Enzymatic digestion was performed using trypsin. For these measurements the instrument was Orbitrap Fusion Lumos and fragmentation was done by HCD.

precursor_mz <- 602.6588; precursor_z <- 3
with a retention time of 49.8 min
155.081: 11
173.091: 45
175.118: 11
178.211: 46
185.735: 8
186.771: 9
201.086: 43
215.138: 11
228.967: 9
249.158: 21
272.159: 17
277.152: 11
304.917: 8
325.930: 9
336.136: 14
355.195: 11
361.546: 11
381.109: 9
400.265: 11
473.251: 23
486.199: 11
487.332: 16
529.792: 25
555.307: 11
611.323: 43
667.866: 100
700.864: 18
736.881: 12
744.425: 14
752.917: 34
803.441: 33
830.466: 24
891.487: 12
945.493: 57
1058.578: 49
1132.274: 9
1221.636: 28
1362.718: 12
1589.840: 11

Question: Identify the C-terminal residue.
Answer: R, arginine.

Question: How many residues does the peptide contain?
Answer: 16 residues in total.

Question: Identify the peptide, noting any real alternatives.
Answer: AETGIIYIDEVDKIAR
Assignment confidence: confident, 99%
Alternative assignments: none

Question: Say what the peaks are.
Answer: 173.091 (a2); 175.118 (y1); 201.086 (b2); 249.158 (int. IY-CO); 272.159 (int. TGI); 277.152 (int. IY); 473.251 (y8²⁺); 487.332 (y4); 529.792 (y9²⁺); 611.323 (y10²⁺); 667.866 (y11²⁺); 752.917 (y13²⁺); 803.441 (y14²⁺); 830.466 (y7); 945.493 (y8); 1058.578 (y9); 1221.636 (y10)